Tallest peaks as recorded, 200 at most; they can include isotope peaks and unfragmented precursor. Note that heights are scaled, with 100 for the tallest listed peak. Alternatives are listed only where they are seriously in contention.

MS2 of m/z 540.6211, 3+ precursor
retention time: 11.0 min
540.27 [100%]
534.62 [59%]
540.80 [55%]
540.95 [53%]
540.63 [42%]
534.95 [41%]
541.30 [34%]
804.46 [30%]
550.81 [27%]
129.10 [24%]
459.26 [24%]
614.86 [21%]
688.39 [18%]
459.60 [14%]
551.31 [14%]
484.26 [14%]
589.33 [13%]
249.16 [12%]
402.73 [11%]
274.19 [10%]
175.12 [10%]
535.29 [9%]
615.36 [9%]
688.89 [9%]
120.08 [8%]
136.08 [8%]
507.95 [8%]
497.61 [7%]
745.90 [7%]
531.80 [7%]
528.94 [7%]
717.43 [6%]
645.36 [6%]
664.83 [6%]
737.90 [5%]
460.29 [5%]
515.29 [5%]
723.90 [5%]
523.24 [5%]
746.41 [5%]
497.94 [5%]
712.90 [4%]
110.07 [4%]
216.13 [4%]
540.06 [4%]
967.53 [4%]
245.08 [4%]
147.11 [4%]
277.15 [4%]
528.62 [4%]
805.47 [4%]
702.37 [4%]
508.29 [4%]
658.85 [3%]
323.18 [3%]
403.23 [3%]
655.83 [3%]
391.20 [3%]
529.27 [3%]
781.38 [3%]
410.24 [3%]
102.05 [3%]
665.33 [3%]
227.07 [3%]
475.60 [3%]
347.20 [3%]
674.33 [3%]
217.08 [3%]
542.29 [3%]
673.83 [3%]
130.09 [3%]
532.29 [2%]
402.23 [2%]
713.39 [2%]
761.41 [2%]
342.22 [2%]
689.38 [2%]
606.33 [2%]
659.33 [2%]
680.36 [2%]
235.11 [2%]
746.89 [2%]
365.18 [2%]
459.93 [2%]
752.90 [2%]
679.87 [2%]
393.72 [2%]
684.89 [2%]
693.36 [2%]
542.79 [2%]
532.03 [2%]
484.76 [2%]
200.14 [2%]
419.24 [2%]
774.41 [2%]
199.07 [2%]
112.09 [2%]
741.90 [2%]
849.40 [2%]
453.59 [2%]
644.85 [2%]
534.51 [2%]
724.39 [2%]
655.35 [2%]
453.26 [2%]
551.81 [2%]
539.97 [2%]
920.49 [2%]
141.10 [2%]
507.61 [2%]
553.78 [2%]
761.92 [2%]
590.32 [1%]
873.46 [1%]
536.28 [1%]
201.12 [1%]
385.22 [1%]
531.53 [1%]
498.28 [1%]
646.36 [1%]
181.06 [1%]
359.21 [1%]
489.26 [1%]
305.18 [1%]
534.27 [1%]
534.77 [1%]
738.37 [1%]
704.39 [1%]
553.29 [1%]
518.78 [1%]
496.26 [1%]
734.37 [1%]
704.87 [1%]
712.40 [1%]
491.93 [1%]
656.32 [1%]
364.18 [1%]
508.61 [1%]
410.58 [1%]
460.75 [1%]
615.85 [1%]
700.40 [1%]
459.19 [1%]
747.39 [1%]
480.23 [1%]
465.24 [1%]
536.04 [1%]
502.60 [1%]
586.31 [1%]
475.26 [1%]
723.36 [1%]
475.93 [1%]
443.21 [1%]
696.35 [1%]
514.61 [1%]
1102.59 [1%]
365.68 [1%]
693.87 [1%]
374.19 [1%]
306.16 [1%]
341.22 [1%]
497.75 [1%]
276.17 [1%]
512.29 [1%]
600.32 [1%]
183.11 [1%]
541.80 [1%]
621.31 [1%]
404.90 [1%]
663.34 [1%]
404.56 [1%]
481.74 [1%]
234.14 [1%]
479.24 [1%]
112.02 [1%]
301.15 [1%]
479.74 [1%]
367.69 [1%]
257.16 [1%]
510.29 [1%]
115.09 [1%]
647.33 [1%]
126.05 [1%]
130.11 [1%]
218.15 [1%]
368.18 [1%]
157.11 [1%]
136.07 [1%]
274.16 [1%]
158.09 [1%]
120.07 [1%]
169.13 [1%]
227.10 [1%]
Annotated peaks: a1 at 102.05, imm(R-NH3) at 112.09, imm(F) at 120.08, y1-H2O at 157.11, y1-NH3 at 158.09, y1 at 175.12, a2 at 217.08, b2-H2O at 227.07, b2 at 245.08, y2-NH3 at 257.16, y2 at 274.19, y6 2+ at 323.18, b6-H2O 2+ at 365.18, b6-H2O 2+ M+1 at 365.68, b6 2+ at 374.19, y3-H2O at 385.22, internal-DFK at 391.20, y3 at 403.23, y11 3+ at 410.24, y11 3+ M+1 at 410.58, y12 3+ at 459.26, y12 3+ M+1 at 459.60, y12 3+ M+2 at 459.93, b8-H2O 2+ at 479.24, b8-H2O 2+ M+1 at 479.74, y13 3+ at 497.61, y13 3+ M+1 at 497.94, y13 3+ M+2 at 498.28, y9 2+ at 515.29, p-H2O 3+ at 534.62, p-H2O 3+ M+1 at 534.95, p-H2O 3+ M+2 at 535.29, y10-NH3 2+ at 542.29, y10-NH3 2+ M+1 at 542.79, y10 2+ at 550.81, y10 2+ M+1 at 551.31, b11-H2O 2+ at 600.32, y11-NH3 2+ at 606.33, y11 2+ at 614.86, y11 2+ M+1 at 615.36, y6 at 645.36, b12-H2O 2+ at 664.83, b12-NH3 2+ at 665.33, b12 2+ at 673.83, b12 2+ M+1 at 674.33, y12-NH3 2+ at 679.87, y12 2+ at 688.39, y12 2+ M+1 at 688.89, b13 2+ at 723.36, y13 2+ at 745.90, y7 at 774.41, y8 at 873.46
Interpretation: EDFKARVEGGKEVR
Posterior probability: 99%
Mods: none | Calculated mass: 1618.8427 Da | Precursor error: -0.8 ppm | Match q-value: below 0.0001 | Neutral mass: 1618.841 Da | Stretches of unproven order: G9-K11
Apparently also in the isolation window: LYSKEITAR, charge 2, m/z 540.81; its peaks: b2 at 277.15, y3 at 347.20, b3 at 364.18, y4 at 460.29, y5 at 589.33, y6 at 717.43, y7 at 804.46

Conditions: Material from Akkermansia muciniphila ATCC BAA-835 was analysed. The sample: strain: MucT (ATCC BAA-835); material: cells; medium: basal medium; treatment: vehicle control; time: 12 h. Enzyme: trypsin. The instrument was Orbitrap Exploris 480, and the fragmentation method was HCD.